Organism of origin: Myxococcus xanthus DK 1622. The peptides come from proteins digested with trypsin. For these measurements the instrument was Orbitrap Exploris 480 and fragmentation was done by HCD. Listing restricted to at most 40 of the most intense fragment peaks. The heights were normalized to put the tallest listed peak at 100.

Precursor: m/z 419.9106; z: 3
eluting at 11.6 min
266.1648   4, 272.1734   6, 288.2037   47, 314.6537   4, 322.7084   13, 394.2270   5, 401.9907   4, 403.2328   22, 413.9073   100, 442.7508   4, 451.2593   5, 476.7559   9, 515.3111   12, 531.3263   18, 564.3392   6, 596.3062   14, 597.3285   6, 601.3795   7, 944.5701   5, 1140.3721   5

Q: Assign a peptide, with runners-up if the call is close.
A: EVKQEIKDLR
Probability: 99%

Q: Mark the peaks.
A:
| m/z | ion |
|---|---|
| 266.16 | y(4) 2+ |
| 288.20 | y(2) |
| 322.71 | y(5) 2+ |
| 403.23 | y(3) |
| 413.91 | parent-H2O 3+ |
| 442.75 | y(7)-NH3 2+ |
| 451.26 | y(7) 2+ |
| 476.76 | b(8)-H2O 2+ |
| 515.31 | y(8) 2+ |
| 531.33 | y(4) |
| 596.31 | b(5)-H2O |

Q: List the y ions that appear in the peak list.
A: y2, y3, y4, y5, y7 and y8.